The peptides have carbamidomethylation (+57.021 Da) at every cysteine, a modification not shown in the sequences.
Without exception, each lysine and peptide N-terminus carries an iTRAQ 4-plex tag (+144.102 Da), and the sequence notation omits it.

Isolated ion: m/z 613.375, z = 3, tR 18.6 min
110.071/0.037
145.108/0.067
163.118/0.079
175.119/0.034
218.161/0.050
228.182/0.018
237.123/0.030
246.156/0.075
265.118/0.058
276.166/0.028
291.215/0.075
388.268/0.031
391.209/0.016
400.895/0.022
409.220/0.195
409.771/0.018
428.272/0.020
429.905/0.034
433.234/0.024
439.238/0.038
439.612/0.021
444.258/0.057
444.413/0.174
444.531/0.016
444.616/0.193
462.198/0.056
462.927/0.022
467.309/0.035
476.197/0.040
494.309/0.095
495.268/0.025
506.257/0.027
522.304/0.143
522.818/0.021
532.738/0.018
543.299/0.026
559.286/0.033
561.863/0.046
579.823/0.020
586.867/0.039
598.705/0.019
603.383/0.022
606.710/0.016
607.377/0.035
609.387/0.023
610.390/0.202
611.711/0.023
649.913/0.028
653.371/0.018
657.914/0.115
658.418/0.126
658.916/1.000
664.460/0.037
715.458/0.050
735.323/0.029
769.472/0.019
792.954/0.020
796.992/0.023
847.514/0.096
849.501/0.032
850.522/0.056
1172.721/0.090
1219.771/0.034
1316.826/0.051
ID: TYIPPKGETKK
Confidence: 99%
Modifications: only the fixed ones | Formula: C74[13C]12H144N18[15N]4O21 | Calculated mass: 1837.1160 Da | Cleavages seen: 8 of 10 | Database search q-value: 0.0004 | Precursor neutral mass: 1837.103 Da | Residues the ladder does not order: G7-E8, T9-K10
Ions assigned: 145.108 [tag ion], 218.161 [a1], 246.156 [b1], 291.215 [y1], 391.209 [b2-H2O], 409.220 [b2], 439.612 [y8+++], 467.309 [int(PPK)], 494.309 [a3], 522.304 [b3], 561.863 [y6++], 607.377 [p-H2O+++], 610.390 [y7++], 649.913 [y8-H2O++], 653.371 [int(PPKGE)], 658.916 [y8++], 664.460 [y3], 715.458 [y9++], 796.992 [y10++], 850.522 [y5], 1219.771 [y7], 1316.826 [y8]

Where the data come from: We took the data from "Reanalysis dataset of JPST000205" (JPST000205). Species of origin: Homo sapiens. Quantitative proteomics comparing a metastatic clone of the colorectal cancer cell line HCT116 with its non-metastatic parent clone. Samples were iTRAQ 4-plex labelled (metastatic: 116/117. Sample conditions: strain: HCT116; material: cells; health: colorectal cancer; itraq mix: metastatic clone (116, 117) vs non-metastatic parent clone (114, 115). Proteins were cut into peptides with trypsin. Mass spectrometer: LTQ Orbitrap Velos.